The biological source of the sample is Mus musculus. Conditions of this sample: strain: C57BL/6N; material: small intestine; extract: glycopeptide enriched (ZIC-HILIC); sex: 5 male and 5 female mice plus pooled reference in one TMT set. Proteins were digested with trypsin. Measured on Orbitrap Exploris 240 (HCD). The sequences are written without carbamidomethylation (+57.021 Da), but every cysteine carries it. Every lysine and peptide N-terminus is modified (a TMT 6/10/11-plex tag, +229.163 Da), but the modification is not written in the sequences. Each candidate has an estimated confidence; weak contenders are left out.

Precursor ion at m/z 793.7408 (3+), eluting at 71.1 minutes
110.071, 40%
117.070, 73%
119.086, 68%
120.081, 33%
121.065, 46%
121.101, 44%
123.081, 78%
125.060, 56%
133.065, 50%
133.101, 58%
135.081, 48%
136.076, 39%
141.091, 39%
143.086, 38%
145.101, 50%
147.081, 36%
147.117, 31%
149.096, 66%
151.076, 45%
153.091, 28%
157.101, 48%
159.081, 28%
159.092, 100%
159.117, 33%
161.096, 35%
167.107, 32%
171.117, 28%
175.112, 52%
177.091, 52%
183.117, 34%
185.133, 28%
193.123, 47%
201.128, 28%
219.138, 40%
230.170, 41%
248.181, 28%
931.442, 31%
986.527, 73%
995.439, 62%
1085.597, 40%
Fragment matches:
986.527 y9+
1085.597 y10+ +V
995.439 b7+
931.442 b7-CH4SO+
159.092 immonium W
230.170 cleaved tag
Likeliest peptide: M[Oxidation]VMESGDWLVGGDLQVLER
How sure: 40%
Not ruled out: MVM[Oxidation]ESGDWLVGGDLQVLER (prob. 15%)
Precursor neutral mass: 2378.201 Da